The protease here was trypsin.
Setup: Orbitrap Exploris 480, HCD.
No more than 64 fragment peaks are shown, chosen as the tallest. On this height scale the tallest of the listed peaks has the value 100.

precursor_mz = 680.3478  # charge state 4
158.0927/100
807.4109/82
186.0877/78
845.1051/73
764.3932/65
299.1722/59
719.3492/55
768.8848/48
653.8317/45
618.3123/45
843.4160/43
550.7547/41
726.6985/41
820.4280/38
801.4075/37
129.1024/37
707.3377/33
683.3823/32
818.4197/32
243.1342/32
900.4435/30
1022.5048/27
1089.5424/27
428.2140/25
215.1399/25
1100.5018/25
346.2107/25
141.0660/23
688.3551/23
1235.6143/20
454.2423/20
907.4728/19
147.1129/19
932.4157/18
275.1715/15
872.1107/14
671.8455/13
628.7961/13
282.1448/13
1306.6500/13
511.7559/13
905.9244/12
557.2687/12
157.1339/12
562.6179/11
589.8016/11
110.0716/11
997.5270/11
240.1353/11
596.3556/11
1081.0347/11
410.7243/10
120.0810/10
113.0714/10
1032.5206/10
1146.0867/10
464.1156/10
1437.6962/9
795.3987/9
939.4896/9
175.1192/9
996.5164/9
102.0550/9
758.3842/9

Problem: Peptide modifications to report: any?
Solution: No, there is none to report.

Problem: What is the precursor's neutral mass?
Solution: 2717.362 Da; that is (m/z − 1.00728) times 4.

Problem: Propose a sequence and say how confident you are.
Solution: NALEIDANNKVVMAGGVDSHSHIAGAK
Estimated confidence: very high
Next best: nothing close

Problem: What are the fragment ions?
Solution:
ion	m/z
y1 +K	147.1129
y3 +GA	275.1715
y4 +A	346.2107
y6 +HI	596.3556
y7 +S	683.3823
y8^2 +H	410.7243
y9 +S	907.4728
y9^2	454.2423
y10 +D	1022.5048
y10^2	511.7559
y12^2 +GV	589.8016
y13 +G	1235.6143
y13^2	618.3123
y14 +A	1306.6500
y14^2	653.8317
y15 +M	1437.6962
y15^2	719.3492
y16^2 +V	768.8848
y17^2 +V	818.4197
y19^2 +NK	939.4896
y20^2 +N	996.5164
y21^3 +A	688.3551
y22^2 +D	1089.5424
y22^3	726.6985
y23^2 +I	1146.0867
y23^3	764.3932
y24^3 +E	807.4109
y25^3 +L	845.1051
b2 +NA	186.0877
b3 +L	299.1722
b4 +E	428.2140
y1-H2O	129.1024
y22-NH3^2	1081.0347
b3-NH3	282.1448
a2	158.0927
LE-CO internal	215.1399
LE internal	243.1342
imm. E	102.0550
imm. H	110.0716

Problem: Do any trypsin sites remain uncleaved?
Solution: Yes; the enzyme missed 1, after K10.

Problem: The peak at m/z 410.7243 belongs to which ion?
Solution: mz=410.7243; ion=y8^2; description=the last 8 residues (HSHIAGAK), charge 2+

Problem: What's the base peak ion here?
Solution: What appears at m/z 158.0927 is a2, namely the first 2 residues (NA), charge 1+, minus CO.

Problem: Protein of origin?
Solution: Tungsten containing formylmethanofuran dehydrogenase, subunit A (fwdA, Q6LXU8, Methanococcus maripaludis), residues 38 to 64.